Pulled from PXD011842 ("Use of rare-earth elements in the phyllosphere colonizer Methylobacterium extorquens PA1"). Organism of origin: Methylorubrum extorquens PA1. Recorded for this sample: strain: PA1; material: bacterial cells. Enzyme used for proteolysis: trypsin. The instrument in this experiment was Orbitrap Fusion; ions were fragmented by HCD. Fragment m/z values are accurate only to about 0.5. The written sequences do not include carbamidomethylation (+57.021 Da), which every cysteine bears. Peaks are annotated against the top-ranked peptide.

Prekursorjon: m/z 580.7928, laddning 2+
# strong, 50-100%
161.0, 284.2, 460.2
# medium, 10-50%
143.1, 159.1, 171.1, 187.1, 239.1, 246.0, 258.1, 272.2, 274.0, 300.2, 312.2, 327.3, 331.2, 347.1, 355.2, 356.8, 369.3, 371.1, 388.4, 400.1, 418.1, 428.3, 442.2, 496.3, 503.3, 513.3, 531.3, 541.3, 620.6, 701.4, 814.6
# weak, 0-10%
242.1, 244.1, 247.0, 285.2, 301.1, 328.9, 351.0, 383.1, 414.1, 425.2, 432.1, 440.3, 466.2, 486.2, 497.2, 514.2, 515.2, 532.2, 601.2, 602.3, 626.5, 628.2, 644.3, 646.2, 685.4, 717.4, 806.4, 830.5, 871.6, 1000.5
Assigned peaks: 161.0 [y2 +AA] | 347.1 [y4 +GE] | 460.2 [y5 +L] | 806.4 [y7 +WC] | 171.1 [b2 +GI] | 284.2 [b3 +L] | 355.2 [b4 +A] | 541.3 [b5 +W] | 701.4 [b6 +C] | 814.6 [b7 +L] | 871.6 [b8 +G] | 1000.5 [b9 +E] | 442.2 [y5-H2O] | 143.1 [a2] | 327.3 [a4] | 513.3 [a5] | 159.1 [imm. W]
Peptide: GILAWCLGEAA
Confidence: 0.99
Modified residues: only the fixed ones; Chemical formula: C52H81N13O15S; Monoisotopic mass: 1159.5696 Da; Error: +1.3 ppm; Share of listed intensity explained: 48%; Bonds covered: 8 of 10; Organism: Methylorubrum extorquens; Observed mass: 1159.571 Da; Residues the ladder does not order: G1-I2